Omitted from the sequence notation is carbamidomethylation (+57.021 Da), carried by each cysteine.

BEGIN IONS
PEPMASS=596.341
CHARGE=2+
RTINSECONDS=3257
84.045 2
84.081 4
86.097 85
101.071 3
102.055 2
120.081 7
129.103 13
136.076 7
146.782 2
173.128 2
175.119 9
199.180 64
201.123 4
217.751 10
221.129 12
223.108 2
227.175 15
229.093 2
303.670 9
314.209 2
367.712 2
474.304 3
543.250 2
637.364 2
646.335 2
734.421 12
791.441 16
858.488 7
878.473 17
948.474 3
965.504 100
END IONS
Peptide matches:
1) LISSGPYSIVR (prob. 0.99)
Formula: C54H90N14O16 | Matched intensity: 81% | Bond coverage: 7 of 10 | Source protein: Isoprenylcysteine carboxylmethyltransferase family protein (IGS65_006675, A0AAX1K0X8)
Peak annotations: 86.097 -> imm L/I, 136.076 -> imm Y, 173.128 -> int. IS-CO, 175.119 -> y(1), 199.180 -> a(2), 201.123 -> int. IS, 227.175 -> b(2), 314.209 -> b(3), 367.712 -> y(6)++, 474.304 -> y(4), 637.364 -> y(5), 734.421 -> y(6), 791.441 -> y(7), 878.473 -> y(8), 948.474 -> y(9)-NH3, 965.504 -> y(9)

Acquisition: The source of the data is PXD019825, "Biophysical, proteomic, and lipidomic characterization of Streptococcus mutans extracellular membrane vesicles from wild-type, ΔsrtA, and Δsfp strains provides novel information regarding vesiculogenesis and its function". Species: Streptococcus mutans serotype C. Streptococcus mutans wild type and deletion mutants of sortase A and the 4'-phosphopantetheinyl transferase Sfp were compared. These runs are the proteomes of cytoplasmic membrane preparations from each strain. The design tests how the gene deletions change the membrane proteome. Experimental condition: material: cytoplasmic membrane; medium: Terleckyj defined medium; genotype: wild type. Protease for the digest: trypsin. Measured on Q Exactive HF.